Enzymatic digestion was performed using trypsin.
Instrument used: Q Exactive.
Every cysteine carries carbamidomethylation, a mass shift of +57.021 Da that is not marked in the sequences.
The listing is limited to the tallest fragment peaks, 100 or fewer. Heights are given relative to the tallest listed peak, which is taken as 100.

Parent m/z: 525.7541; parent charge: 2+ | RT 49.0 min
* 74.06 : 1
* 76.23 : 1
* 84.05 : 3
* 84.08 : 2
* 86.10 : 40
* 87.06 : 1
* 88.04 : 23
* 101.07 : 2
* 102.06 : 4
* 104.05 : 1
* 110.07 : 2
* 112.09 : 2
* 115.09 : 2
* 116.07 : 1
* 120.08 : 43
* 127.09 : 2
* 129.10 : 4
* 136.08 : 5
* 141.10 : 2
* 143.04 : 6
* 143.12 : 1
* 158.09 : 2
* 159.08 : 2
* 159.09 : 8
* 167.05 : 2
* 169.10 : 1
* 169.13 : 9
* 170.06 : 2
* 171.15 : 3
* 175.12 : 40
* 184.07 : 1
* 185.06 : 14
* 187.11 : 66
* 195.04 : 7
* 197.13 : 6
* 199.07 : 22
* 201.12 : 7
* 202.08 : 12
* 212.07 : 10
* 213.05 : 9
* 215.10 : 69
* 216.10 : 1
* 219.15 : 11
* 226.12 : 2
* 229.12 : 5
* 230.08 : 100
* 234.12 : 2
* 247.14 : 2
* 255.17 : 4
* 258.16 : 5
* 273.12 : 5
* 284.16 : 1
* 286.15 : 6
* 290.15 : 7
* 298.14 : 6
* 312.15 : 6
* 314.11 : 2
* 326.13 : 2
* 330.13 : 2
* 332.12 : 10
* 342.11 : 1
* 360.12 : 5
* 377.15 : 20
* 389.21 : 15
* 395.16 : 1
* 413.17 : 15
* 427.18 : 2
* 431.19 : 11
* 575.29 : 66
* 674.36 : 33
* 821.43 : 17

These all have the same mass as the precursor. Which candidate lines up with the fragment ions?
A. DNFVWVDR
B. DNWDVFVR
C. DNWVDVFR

A, peptide DNFVWVDR. Matched b and y ion counts: 8 for A, 3 for B and 3 for C.

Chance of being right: 99%
Interpreted peaks:
ion	m/z
imm N	87.06
a1	88.04
imm R-NH3	112.09
imm F	120.08
y1-NH3	158.09
imm W	159.09
y1	175.12
int VD-CO	187.11
a2	202.08
b2-H2O	212.07
b2-NH3	213.05
int VD	215.10
int FV-CO	219.15
b2	230.08
int FV	247.14
int VW-CO	258.16
y2-NH3	273.12
int VW	286.15
y2	290.15
b3-NH3	360.12
b3	377.15
y3	389.21
y4	575.29
y5	674.36
y6	821.43